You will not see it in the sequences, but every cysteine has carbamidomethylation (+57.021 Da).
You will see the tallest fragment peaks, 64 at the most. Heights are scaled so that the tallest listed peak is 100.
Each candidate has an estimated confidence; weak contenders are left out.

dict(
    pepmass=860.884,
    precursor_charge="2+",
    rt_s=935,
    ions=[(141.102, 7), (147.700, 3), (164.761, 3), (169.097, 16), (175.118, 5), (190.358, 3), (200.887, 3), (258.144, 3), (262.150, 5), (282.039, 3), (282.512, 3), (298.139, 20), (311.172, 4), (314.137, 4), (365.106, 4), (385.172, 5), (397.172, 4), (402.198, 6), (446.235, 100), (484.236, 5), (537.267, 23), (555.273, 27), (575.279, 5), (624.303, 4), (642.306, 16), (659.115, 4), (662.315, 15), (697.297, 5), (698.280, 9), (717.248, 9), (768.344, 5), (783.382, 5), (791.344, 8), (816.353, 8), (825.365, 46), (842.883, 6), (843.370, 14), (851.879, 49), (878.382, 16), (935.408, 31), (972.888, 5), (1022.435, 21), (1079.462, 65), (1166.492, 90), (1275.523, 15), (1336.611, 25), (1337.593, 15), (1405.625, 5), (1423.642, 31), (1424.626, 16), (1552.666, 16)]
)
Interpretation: APESK(+42.01)SGSGSESEPSSR
Est. probability: 0.99
Alternatives: none
Mods: acetylation on K5 | Molecular formula: C67H109N21O32 | Monoisotopic mass: 1719.7548 Da | Share of listed intensity explained: 87% | Backbone bonds with an ion: 15 of 16 | Protein: Segment polarity protein dishevelled homolog DVL-2 (DVL2, O14641) | Protein positions: 611-627 | Neutral mass: 1719.753 Da
Fragment ions: a(2) at 141.102, b(2) at 169.097, y(1) at 175.118, int. SK(+42.01) at 258.144, y(2) at 262.150, b(3) at 298.139, int. PES at 314.137, b(4) at 385.172, int. SK(+42.01)SG at 402.198, y(4) at 446.235, int. PESK(+42.01) at 484.236, b(5)-H2O at 537.267, b(5) at 555.273, y(5) at 575.279, b(6)-H2O at 624.303, b(6) at 642.306, y(6) at 662.315, b(8)-H2O at 768.344, y(7) at 791.344, y(16)-H2O 2+ at 816.353, y(16) 2+ at 825.365, b(9) at 843.370, parent-H2O 2+ at 851.879, y(8) at 878.382, y(9) at 935.408, y(10) at 1022.435, y(11) at 1079.462, y(12) at 1166.492, b(13) at 1275.523, y(13) at 1336.611, y(14)-H2O at 1405.625, y(14) at 1423.642, y(15) at 1552.666

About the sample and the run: Species of origin: Homo sapiens. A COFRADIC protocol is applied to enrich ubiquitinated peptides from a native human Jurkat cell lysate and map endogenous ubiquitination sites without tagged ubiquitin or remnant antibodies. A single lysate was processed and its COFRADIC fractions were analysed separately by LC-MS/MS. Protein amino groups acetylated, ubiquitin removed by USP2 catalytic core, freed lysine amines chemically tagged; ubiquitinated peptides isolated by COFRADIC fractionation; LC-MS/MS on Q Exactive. Conditions of this sample: run type: fraction series; strain: Jurkat; material: cell lysate; extract: ubiquitinated peptides (COFRADIC enrichment); method: Q Exactive. For digestion, trypsin was used. Spectra were acquired by HCD fragmentation.